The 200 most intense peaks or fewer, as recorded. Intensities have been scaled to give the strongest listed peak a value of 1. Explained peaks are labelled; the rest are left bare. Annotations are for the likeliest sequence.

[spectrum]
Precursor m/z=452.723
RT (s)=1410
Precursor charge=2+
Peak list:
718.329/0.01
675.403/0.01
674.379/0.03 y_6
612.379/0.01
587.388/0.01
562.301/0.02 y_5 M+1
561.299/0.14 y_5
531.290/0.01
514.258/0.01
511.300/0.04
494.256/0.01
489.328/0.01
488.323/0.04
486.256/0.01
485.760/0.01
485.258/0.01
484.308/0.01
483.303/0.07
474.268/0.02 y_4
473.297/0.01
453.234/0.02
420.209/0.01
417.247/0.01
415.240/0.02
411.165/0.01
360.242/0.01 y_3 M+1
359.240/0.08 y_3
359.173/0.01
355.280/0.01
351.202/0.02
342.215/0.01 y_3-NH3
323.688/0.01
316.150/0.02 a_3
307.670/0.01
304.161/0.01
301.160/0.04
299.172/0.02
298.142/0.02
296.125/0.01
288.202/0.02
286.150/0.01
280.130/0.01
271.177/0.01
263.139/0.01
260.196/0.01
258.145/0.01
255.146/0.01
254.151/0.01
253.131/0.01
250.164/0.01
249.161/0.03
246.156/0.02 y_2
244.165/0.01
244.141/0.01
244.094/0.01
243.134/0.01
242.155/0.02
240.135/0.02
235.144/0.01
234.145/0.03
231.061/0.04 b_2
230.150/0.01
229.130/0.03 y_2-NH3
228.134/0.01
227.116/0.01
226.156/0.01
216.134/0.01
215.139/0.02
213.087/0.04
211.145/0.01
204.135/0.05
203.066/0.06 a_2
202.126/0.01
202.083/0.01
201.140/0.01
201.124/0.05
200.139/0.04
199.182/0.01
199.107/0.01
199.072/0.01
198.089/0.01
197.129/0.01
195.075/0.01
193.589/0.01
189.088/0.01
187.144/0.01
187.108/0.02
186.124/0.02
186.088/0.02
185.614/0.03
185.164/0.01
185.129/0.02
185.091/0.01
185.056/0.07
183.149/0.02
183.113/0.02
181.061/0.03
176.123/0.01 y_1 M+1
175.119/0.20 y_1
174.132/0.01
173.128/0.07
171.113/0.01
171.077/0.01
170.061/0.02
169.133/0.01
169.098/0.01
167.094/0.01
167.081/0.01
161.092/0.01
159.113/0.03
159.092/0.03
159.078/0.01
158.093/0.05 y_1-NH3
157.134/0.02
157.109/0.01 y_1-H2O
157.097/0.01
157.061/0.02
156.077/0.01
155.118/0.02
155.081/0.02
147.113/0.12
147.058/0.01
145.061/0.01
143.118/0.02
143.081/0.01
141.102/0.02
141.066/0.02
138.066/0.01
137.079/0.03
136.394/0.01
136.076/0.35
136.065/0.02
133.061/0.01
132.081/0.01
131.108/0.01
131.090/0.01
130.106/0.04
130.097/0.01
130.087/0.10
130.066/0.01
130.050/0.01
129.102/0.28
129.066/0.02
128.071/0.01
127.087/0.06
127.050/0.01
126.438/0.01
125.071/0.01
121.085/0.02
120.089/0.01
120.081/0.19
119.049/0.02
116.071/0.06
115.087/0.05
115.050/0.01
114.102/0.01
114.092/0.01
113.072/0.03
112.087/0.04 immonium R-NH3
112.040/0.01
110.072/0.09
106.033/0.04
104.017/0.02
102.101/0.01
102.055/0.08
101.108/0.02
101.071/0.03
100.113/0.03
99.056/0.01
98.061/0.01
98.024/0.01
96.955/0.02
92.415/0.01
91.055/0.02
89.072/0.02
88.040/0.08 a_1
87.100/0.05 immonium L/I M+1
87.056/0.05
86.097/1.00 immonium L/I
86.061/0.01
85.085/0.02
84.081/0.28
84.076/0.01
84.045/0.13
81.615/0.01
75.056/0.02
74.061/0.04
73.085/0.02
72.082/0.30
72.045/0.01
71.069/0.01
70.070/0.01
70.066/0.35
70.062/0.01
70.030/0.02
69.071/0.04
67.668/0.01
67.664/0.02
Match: DDISDIAR - very strong
Modified residues: none
Formula: C36H61N11O16
Backbone bonds with an ion: 6 of 7
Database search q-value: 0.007
Observed mass: 903.431 Da
Order not fixed by the main ion series: none

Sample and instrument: The digestion used trypsin. How were the ions fragmented? By HCD.